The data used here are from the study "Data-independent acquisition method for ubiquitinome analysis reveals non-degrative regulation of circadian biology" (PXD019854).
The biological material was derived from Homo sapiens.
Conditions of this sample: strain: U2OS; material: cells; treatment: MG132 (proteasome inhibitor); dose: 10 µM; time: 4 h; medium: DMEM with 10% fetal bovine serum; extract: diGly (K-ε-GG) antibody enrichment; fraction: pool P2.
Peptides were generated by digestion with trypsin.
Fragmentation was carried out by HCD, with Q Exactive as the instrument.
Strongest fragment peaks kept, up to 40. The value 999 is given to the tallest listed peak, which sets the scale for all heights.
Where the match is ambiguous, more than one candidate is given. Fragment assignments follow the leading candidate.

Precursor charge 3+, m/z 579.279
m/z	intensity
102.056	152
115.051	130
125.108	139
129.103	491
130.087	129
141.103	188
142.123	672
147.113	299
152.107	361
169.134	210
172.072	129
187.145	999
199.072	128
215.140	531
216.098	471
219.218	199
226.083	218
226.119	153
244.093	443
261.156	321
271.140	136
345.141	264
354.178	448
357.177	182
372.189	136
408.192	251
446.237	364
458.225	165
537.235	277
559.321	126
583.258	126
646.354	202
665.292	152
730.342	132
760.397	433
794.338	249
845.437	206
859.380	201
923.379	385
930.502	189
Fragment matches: 102.056 -> immonium E, 129.103 -> y1-H2O, 130.087 -> y1-NH3, 147.113 -> y1, 187.145 -> a2, 215.140 -> b2, 261.156 -> y2, 345.141 -> int. TNE, 357.177 -> int. NEL, 408.192 -> y3, 458.225 -> b4, 537.235 -> y4, 583.258 -> y8++, 665.292 -> y5, 730.342 -> y6-CH4SO, 794.338 -> y6, 859.380 -> y7-CH4SO, 923.379 -> y7
Peptide call: LTNELK(gg)EEQEM(ox)NK
How sure: near certain
Theoretical neutral mass: 1734.8094 Da
Matched intensity: 48%
Bond coverage: 10 of 12
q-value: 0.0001
Taxon: Homo sapiens